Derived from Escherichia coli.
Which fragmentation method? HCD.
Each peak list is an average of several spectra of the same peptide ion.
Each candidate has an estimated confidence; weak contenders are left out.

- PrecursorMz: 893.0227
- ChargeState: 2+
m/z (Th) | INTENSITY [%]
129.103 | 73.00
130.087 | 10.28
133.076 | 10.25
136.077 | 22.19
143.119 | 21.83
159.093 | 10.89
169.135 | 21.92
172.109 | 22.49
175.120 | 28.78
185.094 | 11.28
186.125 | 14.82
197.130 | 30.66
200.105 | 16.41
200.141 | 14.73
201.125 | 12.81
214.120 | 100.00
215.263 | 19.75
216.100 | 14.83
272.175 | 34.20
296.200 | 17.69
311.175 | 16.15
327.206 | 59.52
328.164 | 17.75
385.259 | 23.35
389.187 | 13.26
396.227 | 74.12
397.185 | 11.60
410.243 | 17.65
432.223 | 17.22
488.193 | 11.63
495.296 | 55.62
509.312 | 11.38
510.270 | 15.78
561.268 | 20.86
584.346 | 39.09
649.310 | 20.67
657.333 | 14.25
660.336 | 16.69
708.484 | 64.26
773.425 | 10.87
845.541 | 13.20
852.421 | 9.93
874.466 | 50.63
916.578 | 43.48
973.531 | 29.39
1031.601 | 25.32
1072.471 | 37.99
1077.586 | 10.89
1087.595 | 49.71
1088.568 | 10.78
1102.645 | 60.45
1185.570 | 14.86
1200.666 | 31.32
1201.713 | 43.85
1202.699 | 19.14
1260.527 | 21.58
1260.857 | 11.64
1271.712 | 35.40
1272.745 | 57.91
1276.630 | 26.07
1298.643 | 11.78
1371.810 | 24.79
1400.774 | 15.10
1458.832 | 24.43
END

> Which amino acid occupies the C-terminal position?
Arginine, symbol R.

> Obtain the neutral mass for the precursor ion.
From (m/z − 1.00728) × 2 we get 1784.031 Da.

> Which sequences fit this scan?
(+57.02)-VGLSVAVADAHPLLIPR
Confidence: confident

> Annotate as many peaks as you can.
129.103  a1
175.120  y1
186.125  a2
201.125  LS internal
214.120  b2
272.175  y2
327.206  b3
385.259  y3
396.227  b4-H2O
495.296  b5-H2O
584.346  b6
708.484  y6
845.541  y7
916.578  y8
1031.601  y9
1077.586  b11
1102.645  y10
1201.713  y11
1202.699  y11 13C
1272.745  y12
1371.810  y13
1400.774  b14
1458.832  y14

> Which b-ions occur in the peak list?
b2, b3, b6, b11 and b14.

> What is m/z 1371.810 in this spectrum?
The peak at m/z 1371.810 is assigned to y13, which represents the last 13 residues (VAVADAHPLLIPR), charge 1+.

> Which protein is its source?
3-deoxy-D-manno-octulosonate 8-phosphate phosphatase KdsC (kdsC, P0ABZ4), residues 136 to 152.

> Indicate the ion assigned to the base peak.
The identity of the m/z 214.120 peak is b2: the first 2 residues (VG), charge 1+.